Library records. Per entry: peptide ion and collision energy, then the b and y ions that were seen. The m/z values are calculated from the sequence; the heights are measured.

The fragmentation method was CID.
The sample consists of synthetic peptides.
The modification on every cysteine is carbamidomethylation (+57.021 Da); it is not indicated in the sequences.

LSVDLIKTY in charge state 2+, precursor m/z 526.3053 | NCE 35
(870.529;100) [b8]
(319.200;67) [y5^2+]
(411.224;52) [y3]
(182.081;43) [y1]
(752.419;43) [y6]
(851.487;41) [y7]
(283.129;38) [y2]
(426.247;32) [y7^2+]
(641.387;28) [b6]
(769.482;23) [b7]
(415.219;20) [b4]
(435.768;19) [b8^2+]
(637.392;19) [y5]
(201.123;13) [b2]
(938.519;9) [y8]
(528.303;4) [b5]
(300.192;3) [b3]
(262.658;2) [y4^2+]
(469.763;2) [y8^2+]

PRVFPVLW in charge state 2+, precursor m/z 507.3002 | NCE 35
(809.503;100) [b7]
(205.097;43) [y1]
(696.419;42) [b6]
(318.181;34) [y2]
(405.255;26) [b7^2+]
(500.298;11) [b4]
(514.302;5) [y4]
(348.713;2) [b6^2+]
(299.179;1) [b5^2+]

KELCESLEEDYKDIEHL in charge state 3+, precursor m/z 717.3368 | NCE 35
(1011.454;100) [y16^2+]
(941.425;85) [b15^2+]
(946.933;63) [y15^2+]
(820.361;42) [b13^2+]
(626.314;32) [y5]
(459.240;30) [y7^2+]
(1233.530;30) [b10]
(890.391;29) [y14^2+]
(1009.954;24) [b16^2+]
(989.461;19) [b8]
(754.409;18) [y6]
(745.854;15) [y12^2+]
(860.418;15) [b7]
(269.161;14) [y2]
(511.287;14) [y4]
(810.375;12) [y13^2+]
(917.473;11) [y7]
(1032.500;11) [y8]
(747.334;10) [b6]
(876.903;10) [b14^2+]
(1396.594;10) [b11]
(516.753;9) [y8^2+]
(581.275;9) [y9^2+]
(702.338;9) [y11^2+]
(1118.503;9) [b9]
(660.302;7) [b5]
(1161.542;7) [y9]
(371.229;5) [b3]
(398.203;5) [y3]
(495.234;5) [b8^2+]
(377.708;4) [y6^2+]
(617.269;4) [b10^2+]
(645.796;4) [y10^2+]
(1290.585;4) [y10]
(531.260;3) [b4]
(258.145;2) [b2]
(559.755;2) [b9^2+]
(698.800;2) [b11^2+]
(762.848;2) [b12^2+]
(1490.701;2) [y12]
(374.171;1) [b6^2+]
(1403.669;1) [y11]

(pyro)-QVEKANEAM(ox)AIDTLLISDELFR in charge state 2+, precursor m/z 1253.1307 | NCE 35
(766.373;100) [y6]
(1206.673;94) [y10]
(1321.700;80) [y11]
(992.541;65) [y8]
(879.457;60) [y7]
(564.314;57) [y4]
(1299.589;37) [b12]
(1505.821;35) [y13]
(1434.784;28) [y12]
(1105.625;22) [y9]
(1083.559;20) [y19^2+]
(1723.894;20) [y15]
(539.282;18) [b5]
(782.368;16) [b7]
(679.341;13) [y5]
(1184.562;13) [b11]
(435.271;10) [y3]
(653.325;10) [b6]
(1652.856;10) [y14]
(853.405;9) [b8]
(983.993;7) [y17^2+]
(1071.478;6) [b10]
(1739.888;6) [b16]
(468.245;5) [b4]
(1513.720;5) [b14]
(1941.947;5) [b18]
(1966.979;5) [y17]
(1000.440;4) [b9]
(700.822;3) [b13^2+]
(862.450;3) [y15^2+]
(870.448;3) [b16^2+]
(1092.541;3) [b20^2+]
(1197.615;3) [y21^2+]
(1400.636;3) [b13]
(1626.804;3) [b15]
(1852.936;3) [y16]
(650.298;2) [b12^2+]
(661.354;2) [y11^2+]
(757.364;2) [b14^2+]
(826.932;2) [y14^2+]
(1019.512;2) [y18^2+]
(1035.999;2) [b19^2+]
(1148.080;2) [y20^2+]
(1166.075;2) [b21^2+]
(592.784;1) [b11^2+]
(753.414;1) [y13^2+]
(913.964;1) [b17^2+]

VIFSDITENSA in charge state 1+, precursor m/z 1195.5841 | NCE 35
(1106.536;100) [b10]
(1019.504;42) [b9]
(905.461;38) [b8]
(675.371;25) [b6]
(983.432;18) [y9]
(776.419;12) [b7]
(562.287;8) [b5]
(836.363;6) [y8]
(634.304;3) [y6]
(749.331;3) [y7]
(521.220;2) [y5]
(1096.516;1) [y10]

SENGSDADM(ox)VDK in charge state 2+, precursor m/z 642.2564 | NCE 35
(623.271;100) [y5]
(534.219;81) [y10^2+]
(1067.431;70) [y10]
(953.388;67) [y9]
(809.335;48) [y7]
(694.308;35) [y6]
(896.367;30) [y8]
(590.205;28) [b6]
(475.178;26) [b5]
(598.740;22) [y11^2+]
(661.242;20) [b7]
(262.140;17) [y2]
(508.244;15) [y4]
(388.146;13) [b4]
(1137.400;13) [b11]
(217.082;11) [b2]
(361.208;11) [y3]
(923.305;11) [b9]
(1022.373;9) [b10]
(331.125;4) [b3]
(477.198;4) [y9^2+]
(776.269;4) [b8]

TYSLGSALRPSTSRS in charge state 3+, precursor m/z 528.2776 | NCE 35
(659.857;100) [y13^2+]
(559.799;33) [y11^2+]
(475.259;21) [b9^2+]
(265.118;20) [b2]
(616.341;13) [y12^2+]
(634.315;13) [y6]
(452.254;8) [y8^2+]
(522.256;8) [b5]
(487.773;5) [y9^2+]
(395.712;4) [y7^2+]
(352.150;3) [b3]
(741.389;3) [y14^2+]
(465.234;2) [b4]
(531.289;2) [y10^2+]
(739.392;2) [b14^2+]
(317.661;1) [y6^2+]